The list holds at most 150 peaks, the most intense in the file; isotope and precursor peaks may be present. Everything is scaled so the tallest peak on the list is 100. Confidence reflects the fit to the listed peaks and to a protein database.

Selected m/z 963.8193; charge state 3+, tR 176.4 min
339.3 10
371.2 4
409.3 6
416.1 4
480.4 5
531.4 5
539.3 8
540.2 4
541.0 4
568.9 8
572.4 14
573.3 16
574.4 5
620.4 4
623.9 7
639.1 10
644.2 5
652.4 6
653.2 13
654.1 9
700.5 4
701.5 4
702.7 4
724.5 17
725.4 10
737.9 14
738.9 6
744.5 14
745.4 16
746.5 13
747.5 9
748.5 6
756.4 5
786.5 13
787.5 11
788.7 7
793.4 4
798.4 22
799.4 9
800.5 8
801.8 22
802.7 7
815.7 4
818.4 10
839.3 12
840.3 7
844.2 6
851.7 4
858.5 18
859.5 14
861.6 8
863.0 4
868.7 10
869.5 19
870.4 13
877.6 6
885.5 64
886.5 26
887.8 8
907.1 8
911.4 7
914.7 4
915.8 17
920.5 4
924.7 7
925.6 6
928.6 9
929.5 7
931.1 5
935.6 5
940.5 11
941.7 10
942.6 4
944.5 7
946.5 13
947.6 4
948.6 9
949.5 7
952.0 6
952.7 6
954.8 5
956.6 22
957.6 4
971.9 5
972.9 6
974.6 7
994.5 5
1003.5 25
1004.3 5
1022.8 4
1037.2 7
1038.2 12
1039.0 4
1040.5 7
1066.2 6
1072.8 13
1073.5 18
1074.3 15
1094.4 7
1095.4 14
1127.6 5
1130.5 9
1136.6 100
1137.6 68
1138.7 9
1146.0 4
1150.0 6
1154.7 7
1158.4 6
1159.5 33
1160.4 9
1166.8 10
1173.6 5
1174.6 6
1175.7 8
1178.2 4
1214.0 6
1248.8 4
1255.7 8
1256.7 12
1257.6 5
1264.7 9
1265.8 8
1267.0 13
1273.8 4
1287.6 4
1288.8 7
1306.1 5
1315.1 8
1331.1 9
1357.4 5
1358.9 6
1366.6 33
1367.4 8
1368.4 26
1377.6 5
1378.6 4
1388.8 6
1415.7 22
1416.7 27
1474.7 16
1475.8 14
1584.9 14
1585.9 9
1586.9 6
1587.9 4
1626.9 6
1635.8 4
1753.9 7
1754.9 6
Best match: [+229.1629]-ANNN[+0.9840]AAVAPTTC[+57.0215]PLQPVTDPFAFSR
Reliability: very low
Runners-up: [+229.1629]-ANN[+0.9840]NAAVAPTTC[+57.0215]PLQPVTDPFAFSR, very low; [+229.1629]-AN[+0.9840]NNAAVAPTTC[+57.0215]PLQPVTDPFAFSR, very low
The site of the modification is ambiguous.
Protein match: Protein transport protein Sec16A (SEC16A, O15027); Measured neutral mass: 2888.436 Da
Peak identities under the best match: 409.3: y3, 480.4: y4, 724.5: y6, 725.4: y6 isotope, 737.9: y13^2+, 786.5: b6, 868.7: y15^2+ or b15-H2O^2+, 885.5: b7, 886.5: b7 isotope, 928.6: a8, 940.5: y8, 956.6: b8, 957.6: b8 isotope, 1003.5: y18^2+, 1136.6: y10, 1137.6: y10 isotope, 1154.7: b10, 1255.7: b11, 1264.7: y11, 1265.8: y11 isotope, 1415.7: b12, 1474.7: y13, 1475.8: y13 isotope, 1753.9: b15, 1754.9: b15 isotope

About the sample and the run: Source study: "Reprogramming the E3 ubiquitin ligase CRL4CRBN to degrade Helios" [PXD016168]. This sample is of Homo sapiens origin. Recorded for this sample: run type: fraction series; strain: Jurkat; material: cells; health: T-cell acute lymphoblastic leukemia cell line; time: 4 hours; tmt channels: vehicle (DMSO) x3, ALV1 1 µM, ALV2 1 µM; fraction: 24. The protein sample was treated with trypsin for digestion. The spectra come from Orbitrap Fusion Lumos, and fragmentation was by CID. Expect fragment mass errors of up to 0.5 m/z.